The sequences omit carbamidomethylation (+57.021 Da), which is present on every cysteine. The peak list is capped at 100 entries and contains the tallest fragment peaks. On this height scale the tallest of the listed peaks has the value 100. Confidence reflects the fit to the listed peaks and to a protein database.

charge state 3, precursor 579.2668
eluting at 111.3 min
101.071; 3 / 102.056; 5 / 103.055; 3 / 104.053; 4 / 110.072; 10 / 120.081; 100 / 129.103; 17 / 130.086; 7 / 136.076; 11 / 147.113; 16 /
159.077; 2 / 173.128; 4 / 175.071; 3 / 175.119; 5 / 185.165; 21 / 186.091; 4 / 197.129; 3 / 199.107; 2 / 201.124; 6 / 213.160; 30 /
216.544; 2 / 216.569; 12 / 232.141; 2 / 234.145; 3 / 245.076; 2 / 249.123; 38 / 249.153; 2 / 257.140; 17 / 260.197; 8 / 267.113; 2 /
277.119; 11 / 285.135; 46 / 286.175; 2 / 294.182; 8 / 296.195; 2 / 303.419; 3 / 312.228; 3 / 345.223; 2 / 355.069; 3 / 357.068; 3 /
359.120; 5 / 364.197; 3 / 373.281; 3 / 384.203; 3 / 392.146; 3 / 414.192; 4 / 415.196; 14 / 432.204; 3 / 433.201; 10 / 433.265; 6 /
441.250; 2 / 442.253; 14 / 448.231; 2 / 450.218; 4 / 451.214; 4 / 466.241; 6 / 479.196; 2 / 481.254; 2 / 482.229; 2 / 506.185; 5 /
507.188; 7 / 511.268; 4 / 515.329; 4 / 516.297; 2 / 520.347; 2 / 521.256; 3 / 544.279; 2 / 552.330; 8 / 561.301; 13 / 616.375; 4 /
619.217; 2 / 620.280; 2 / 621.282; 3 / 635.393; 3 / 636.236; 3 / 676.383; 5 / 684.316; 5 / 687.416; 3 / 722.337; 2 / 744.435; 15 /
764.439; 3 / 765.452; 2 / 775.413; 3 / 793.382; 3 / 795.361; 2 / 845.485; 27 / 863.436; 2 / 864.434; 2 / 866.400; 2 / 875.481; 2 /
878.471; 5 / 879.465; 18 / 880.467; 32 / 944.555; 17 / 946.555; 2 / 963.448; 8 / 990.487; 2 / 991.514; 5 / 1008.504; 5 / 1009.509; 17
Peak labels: {"y1": 147.11, "y2": 234.15, "y4": 450.22, "y5": 521.26, "y6": 684.32, "b6": 722.34, "y1-H2O": 129.10, "y1-NH3": 130.09, "y4-H2O": 432.20, "y11-H2O(2+)": 620.28, "a2": 175.07, "Imm-Q": 101.07, "Imm-E": 102.06, "Imm-M": 104.05, "Imm-Y": 136.08}
Likeliest peptide: DSLYKDAMQYASESK
Match probability: 0.90
PTMs: none; Elemental formula: C74H114N18O28S; Precursor error: +0.9 ppm; Intensity explained: 11%; Bonds covered: 6 of 14; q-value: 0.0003; Organism: Homo sapiens; Order not fixed by the main ion series: D1-D6, A7-Q9, S12-E13

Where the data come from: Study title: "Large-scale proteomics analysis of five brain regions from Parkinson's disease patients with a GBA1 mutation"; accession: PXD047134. Species: Homo sapiens. The sample: material: brain tissue; clinical group: idiopathic Parkinson's disease. Enzymatic digestion was performed using trypsin. The instrument in this experiment was Q Exactive HF; ions were fragmented by HCD.